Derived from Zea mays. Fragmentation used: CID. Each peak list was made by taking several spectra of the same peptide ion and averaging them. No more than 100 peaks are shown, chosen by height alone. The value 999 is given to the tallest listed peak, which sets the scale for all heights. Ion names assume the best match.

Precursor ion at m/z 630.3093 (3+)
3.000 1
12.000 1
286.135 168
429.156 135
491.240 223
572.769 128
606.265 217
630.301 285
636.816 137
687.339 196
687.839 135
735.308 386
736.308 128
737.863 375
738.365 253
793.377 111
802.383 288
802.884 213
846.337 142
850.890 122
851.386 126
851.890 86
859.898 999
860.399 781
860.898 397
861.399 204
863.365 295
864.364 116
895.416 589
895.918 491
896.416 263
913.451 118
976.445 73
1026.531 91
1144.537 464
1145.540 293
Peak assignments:
491.24 y5
606.27 y6
735.31 y7
863.37 y8
976.45 y9
1144.54 y11
572.77 y11^2
636.82 y12^2
687.34 y13^2
737.86 y14^2
802.38 y15^2
859.90 y16^2
895.42 y17^2
286.14 b3
913.45 b9
1026.53 b10
846.34 y8-NH3
793.38 y15-H2O^2
850.89 y16-H2O^2
630.30 precursor^3
687.84 y13^2 iso1
736.31 y7 iso1
738.37 y14^2 iso1
802.88 y15^2 iso1
851.39 y16-H2O^2 iso1
851.89 y16-H2O^2 iso2
860.40 y16^2 iso1
860.90 y16^2 iso2
861.40 y16^2 iso3
864.36 y8 iso1
895.92 y17^2 iso1
896.42 y17^2 iso2
1145.54 y11 iso1
Hits: {"VADETTKPAIQEDGAESK": 0.99}
Calculated monoisotopic mass: 1887.9062 Da; Bonds covered: 12 of 17; Residues whose order the peaks leave open: P8-A9, G14-K18